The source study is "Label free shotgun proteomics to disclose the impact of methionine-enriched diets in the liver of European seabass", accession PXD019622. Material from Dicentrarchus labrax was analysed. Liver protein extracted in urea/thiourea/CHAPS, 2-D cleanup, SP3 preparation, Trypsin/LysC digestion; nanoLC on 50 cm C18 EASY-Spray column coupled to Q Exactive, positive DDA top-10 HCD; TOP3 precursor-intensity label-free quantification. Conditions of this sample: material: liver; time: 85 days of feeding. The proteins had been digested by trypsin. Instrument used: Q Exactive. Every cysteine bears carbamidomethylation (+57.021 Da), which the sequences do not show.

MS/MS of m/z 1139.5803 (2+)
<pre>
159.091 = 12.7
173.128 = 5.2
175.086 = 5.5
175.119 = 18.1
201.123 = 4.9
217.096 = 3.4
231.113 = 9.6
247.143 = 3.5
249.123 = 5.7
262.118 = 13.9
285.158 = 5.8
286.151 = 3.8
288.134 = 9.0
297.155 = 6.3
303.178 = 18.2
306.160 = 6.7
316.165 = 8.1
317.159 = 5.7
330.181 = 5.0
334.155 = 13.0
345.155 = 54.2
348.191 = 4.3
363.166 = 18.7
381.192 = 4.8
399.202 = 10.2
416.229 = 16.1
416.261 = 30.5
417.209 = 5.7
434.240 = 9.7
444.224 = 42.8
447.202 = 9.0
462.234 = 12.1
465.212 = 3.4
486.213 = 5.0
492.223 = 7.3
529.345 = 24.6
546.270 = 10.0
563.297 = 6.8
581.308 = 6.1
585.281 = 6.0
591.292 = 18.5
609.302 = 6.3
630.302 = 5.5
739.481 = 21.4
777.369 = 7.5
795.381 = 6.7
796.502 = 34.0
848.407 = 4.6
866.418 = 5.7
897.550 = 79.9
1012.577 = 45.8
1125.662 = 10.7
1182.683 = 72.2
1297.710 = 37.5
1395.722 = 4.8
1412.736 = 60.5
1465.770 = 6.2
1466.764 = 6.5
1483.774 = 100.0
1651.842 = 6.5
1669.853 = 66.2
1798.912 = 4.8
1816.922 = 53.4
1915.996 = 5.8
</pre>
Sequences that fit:
#1 GGFTVFWADDGLDTGPILLQR | 0.99
Formula: C105H156N26O31 | Monoisotopic mass: 2277.1430 Da | Explained intensity: 88% | Bond coverage: 17 of 20
Peak annotations: {"W immonium": 159.09, "TV-CO internal": 173.13, "y1": 175.12, "TV internal": 201.12, "FT-H2O internal": 231.11, "VF internal": 247.14, "FT internal": 249.12, "b3": 262.12, "y2-NH3": 286.15, "y2": 303.18, "FW-CO internal": 306.16, "FTV-H2O internal": 330.18, "FW internal": 334.16, "b4-H2O": 345.16, "FTV internal": 348.19, "b4": 363.17, "y3": 416.26, "a5": 434.24, "b5-H2O": 444.22, "b5": 462.23, "y4": 529.35, "a6": 581.31, "b6-H2O": 591.29, "b6": 609.30, "y6": 739.48, "b7-H2O": 777.37, "b7": 795.38, "y7": 796.50, "b8-H2O": 848.41, "b8": 866.42, "y8": 897.55, "y9": 1012.58, "y10": 1125.66, "y11": 1182.68, "y12": 1297.71, "y13-NH3": 1395.72, "y13": 1412.74, "y14-H2O": 1465.77, "y14-H2O 13C": 1466.76, "y14": 1483.77, "y15-H2O": 1651.84, "y15": 1669.85, "y16-H2O": 1798.91, "y16": 1816.92, "y17": 1916.00}